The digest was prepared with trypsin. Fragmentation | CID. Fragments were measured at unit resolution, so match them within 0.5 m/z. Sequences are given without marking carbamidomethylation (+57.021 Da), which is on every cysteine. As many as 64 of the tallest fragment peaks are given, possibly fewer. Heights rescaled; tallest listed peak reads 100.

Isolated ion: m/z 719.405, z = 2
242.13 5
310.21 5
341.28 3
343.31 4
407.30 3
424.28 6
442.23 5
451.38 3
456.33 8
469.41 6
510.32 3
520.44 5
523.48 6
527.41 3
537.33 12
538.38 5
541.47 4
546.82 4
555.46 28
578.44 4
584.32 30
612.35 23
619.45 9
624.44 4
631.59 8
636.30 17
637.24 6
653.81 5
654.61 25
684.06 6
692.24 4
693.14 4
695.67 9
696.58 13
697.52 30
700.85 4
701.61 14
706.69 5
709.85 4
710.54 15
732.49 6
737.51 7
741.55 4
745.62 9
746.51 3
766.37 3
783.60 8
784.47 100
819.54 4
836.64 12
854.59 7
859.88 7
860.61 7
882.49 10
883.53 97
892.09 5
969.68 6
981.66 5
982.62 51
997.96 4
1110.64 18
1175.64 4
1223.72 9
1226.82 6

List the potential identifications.
LTLQVVSIDEQGK[+8.0142] 0.99

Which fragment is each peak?
469.41 -> y4, 584.32 -> y5 +D, 697.52 -> y6 +I, 784.47 -> y7 +S, 883.53 -> y8 +V, 982.62 -> y9 +V, 1110.64 -> y10 +Q, 1223.72 -> y11 +L, 612.35 -> y11^2+, 456.33 -> b4, 555.46 -> b5 +V, 741.55 -> b7 +VS, 854.59 -> b8 +I, 969.68 -> b9 +D, 1226.82 -> b11 +EQ, 451.38 -> y4-18, 766.37 -> y7-18, 310.21 -> b3-18, 537.33 -> b5-18, 836.64 -> b8-18, 527.41 -> a5, 710.54 -> parent-18^2+

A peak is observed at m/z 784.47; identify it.
Ion y7 is the peak at m/z 784.47: the last 7 residues (SIDEQGK), charge 1+.

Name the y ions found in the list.
y4, y5, y6, y7, y8, y9, y10 and y11.